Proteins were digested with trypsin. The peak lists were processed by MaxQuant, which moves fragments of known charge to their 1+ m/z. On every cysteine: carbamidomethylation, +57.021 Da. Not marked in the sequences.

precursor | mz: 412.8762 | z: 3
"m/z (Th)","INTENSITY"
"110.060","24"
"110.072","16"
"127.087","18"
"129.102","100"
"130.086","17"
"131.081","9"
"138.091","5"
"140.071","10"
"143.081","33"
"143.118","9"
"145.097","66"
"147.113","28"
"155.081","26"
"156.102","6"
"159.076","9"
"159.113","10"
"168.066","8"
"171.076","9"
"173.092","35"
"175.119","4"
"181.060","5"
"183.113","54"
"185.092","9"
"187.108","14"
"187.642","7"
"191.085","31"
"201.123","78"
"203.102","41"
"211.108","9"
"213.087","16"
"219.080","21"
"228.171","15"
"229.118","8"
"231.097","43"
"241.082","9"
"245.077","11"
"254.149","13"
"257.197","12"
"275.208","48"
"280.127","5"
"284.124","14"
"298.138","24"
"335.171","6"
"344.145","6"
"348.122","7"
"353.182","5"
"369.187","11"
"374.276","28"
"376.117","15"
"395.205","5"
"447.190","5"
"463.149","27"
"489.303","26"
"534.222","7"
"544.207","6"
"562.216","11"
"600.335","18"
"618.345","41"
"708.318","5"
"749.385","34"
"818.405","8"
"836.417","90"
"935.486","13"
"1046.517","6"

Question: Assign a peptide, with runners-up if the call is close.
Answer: ATEVSMEDVKK
Match confidence: 0.99

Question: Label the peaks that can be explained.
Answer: y1-H2O+ 129.102; y1-NH3+ 130.086; a2+ 145.097; y1+ 147.113; b2-H2O+ 155.081; b2+ 173.092; y3++ 187.642; y2-H2O+ 257.197; y2+ 275.208; b3-H2O+ 284.124; int EDV 344.145; int SME 348.122; y3+ 374.276; int MED 376.117; int EVSM 447.190; int SMED 463.149; y4+ 489.303; y5-H2O+ 600.335; y5+ 618.345; y6+ 749.385; y7-H2O+ 818.405; y7+ 836.417; y8+ 935.486; y9-H2O+ 1046.517

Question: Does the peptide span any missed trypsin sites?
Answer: It contains 1, located after K10.

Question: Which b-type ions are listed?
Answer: b2.